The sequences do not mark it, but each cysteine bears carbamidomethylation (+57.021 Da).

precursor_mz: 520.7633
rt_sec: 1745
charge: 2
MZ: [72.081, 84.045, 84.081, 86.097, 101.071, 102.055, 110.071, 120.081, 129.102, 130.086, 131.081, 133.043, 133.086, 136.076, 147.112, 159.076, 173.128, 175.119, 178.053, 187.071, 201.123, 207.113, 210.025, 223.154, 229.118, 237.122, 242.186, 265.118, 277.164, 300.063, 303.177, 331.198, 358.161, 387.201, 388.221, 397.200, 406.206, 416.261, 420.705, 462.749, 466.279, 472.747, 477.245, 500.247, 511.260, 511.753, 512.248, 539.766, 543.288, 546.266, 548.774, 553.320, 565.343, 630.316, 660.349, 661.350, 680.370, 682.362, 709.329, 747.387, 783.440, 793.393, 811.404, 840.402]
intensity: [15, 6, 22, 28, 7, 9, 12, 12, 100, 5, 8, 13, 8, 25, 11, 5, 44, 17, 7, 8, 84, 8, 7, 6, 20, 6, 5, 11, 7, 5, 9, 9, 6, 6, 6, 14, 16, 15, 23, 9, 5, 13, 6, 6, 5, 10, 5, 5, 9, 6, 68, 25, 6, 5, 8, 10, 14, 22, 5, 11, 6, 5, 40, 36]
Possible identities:
* SLCDVYRK (confidence 0.95)
Modifications: only the fixed ones
Calculated monoisotopic mass: 1039.5121 Da
Explained intensity: 47%
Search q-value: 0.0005
Protein: Dimethyladenosine transferase 1, mitochondrial (TFB1M, Q8WVM0)
Position in protein: 302-309
Taxon: Homo sapiens
Neutral mass: 1039.512 Da
Peak identities:
mz,ion
72.081,imm V
84.081,imm K-NH3
86.097,imm L/I
129.102,y1-H2O+
130.086,y1-NH3+
133.043,imm C(cam)
136.076,imm Y
147.112,y1+
173.128,a2+
201.123,b2+
420.705,y6++
466.279,y3+
477.245,y7++
511.753,precursor-H2O++
512.248,precursor-NH3++
565.343,y4+
680.370,y5+
840.402,y6+
Probably co-isolated: DIEEHLQR (2+, m/z 520.26): y1+ 175.119, b2+ 229.118, y2+ 303.177, b3+ 358.161, y3+ 416.261, y4+ 553.320, y5+ 682.362, y6+ 811.404

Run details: The analysed material came from Homo sapiens. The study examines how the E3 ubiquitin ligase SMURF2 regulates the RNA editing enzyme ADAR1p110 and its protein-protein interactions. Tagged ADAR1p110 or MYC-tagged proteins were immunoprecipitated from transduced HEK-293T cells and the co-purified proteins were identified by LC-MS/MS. Digest: trypsin. Acquisition: HCD on Q Exactive.